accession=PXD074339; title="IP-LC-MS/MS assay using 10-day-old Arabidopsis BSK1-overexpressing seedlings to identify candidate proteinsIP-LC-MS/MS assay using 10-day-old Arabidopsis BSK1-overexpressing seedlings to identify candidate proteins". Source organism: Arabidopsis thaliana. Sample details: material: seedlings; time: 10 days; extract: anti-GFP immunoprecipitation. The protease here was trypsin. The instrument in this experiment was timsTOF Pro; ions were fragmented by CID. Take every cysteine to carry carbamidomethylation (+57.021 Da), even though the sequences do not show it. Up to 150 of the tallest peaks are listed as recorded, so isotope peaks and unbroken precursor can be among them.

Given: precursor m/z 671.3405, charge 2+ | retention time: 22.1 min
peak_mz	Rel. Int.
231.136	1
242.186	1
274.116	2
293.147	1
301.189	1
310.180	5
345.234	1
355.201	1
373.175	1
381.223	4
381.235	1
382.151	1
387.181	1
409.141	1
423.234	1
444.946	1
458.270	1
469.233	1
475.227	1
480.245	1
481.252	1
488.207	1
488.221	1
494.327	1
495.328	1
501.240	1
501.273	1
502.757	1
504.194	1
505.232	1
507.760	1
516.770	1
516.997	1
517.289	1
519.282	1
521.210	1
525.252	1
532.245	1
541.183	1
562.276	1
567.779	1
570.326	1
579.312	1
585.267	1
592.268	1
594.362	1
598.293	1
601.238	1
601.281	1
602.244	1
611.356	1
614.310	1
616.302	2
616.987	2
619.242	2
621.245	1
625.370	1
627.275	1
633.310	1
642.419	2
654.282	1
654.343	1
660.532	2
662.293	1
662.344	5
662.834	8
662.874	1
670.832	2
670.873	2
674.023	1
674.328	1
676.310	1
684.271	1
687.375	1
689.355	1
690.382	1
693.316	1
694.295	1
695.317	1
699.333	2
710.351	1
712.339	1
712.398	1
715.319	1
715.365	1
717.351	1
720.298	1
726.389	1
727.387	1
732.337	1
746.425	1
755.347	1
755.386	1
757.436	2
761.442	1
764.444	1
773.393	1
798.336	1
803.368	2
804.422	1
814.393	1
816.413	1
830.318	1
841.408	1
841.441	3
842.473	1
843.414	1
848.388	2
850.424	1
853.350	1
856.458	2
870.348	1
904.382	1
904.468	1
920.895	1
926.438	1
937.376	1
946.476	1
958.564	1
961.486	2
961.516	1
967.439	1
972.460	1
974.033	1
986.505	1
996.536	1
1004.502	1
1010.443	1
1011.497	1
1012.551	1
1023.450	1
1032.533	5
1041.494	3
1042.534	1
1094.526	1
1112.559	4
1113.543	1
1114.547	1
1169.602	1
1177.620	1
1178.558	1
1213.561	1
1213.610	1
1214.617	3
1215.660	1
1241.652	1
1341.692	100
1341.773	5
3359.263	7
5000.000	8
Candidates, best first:
#1 KTAAEDTMLAYK - 0.45
#2 KTAAEDTMIAYK - 0.45
I/L variants: identical fragment masses.
Precursor neutral mass: 1340.666 Da
Fragment assignments under the best match:
* 293.147 = y2-NH3
* 301.189 = b3
* 310.180 = y2
* 355.201 = b4-NH3
* 381.223 = y3
* 501.273 = b5
* 507.760 = b10-H2O++
* 516.770 = b10++
* 598.293 = b11++
* 616.302 = b6
* 662.344 = p-H2O++
* 662.834 = p-NH3++
* 689.355 = a7
* 699.333 = b7-H2O
* 717.351 = b7
* 726.389 = y6
* 841.408 = y7
* 848.388 = b8
* 961.486 = b9
* 1032.533 = b10
* 1041.494 = y9
* 1094.526 = y10-H2O
* 1112.559 = y10
* 1178.558 = b11-NH3
* 1213.610 = y11
* 1341.692 = p